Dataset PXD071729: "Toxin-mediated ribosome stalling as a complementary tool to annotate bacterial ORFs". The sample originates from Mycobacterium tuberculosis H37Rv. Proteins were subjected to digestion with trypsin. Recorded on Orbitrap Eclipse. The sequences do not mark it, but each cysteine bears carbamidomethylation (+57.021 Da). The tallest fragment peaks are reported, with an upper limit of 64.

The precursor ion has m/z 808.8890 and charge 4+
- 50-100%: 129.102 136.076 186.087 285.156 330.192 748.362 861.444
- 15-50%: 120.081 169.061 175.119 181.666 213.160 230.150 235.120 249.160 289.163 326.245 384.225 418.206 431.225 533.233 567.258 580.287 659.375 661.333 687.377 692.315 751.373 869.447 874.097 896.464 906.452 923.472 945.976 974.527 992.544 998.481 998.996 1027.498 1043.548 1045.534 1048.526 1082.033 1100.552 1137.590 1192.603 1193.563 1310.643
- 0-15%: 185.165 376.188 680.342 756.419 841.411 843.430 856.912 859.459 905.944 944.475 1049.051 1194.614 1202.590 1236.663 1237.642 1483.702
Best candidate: VNEALHNAQAAASAYNDAAGEQLTAALSAM(ox)SR
Estimated confidence: 0.60
Measured neutral mass: 3231.527 Da
Identified fragments:
  136.08 Imm-Y
  175.12 y1
  376.19 y7++
  567.26 y5
  680.34 y6
  687.38 y7-CH4SO
  751.37 y7
  906.45 y9-NH3
  923.47 y9
  1048.53 b10
Looks chimeric with: GQVVTKPGTTTPHTEFEGQVYILSKDEGGR, charge 4, m/z 808.66; its peaks: b2 186.09, b3 285.16, y3 289.16, b4 384.23, y4 418.21, y5 533.23, y6 661.33, y7 748.36, y8 861.44, y9 974.53, y10 1137.59, y11 1236.66